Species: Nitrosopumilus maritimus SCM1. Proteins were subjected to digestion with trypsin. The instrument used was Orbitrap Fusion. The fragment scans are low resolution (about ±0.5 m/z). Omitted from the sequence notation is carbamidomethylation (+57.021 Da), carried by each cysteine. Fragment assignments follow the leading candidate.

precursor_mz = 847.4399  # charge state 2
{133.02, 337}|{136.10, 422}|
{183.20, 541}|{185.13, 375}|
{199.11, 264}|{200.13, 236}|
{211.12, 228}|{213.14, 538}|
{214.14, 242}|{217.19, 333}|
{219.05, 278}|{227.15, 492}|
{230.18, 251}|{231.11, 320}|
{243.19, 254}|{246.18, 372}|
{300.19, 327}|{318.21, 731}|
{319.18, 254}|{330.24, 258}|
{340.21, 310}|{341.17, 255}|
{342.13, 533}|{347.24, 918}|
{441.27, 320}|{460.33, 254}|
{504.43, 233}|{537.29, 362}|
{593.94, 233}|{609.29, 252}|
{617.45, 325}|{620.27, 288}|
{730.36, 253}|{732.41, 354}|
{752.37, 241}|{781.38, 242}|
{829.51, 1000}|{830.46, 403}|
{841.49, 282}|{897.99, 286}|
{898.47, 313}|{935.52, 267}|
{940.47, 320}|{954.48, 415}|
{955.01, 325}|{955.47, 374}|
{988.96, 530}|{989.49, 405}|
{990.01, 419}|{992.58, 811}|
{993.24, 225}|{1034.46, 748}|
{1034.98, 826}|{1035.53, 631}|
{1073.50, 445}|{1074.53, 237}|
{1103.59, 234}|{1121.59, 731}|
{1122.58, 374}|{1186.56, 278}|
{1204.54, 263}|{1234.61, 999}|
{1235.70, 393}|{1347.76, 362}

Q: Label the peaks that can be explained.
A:
504.43: y4
617.45: y5
732.41: y6
829.51: y7
992.58: y8
1121.59: y9
1234.61: y10
1347.76: y11
219.05: b2
347.24: b3
460.33: b4
1103.59: y9-H2O
330.24: b3-NH3
136.10: immonium Y
830.46: y7 isotope
1122.58: y9 isotope
1235.70: y10 isotope

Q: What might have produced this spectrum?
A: FAQILEYPDLDIEK 0.99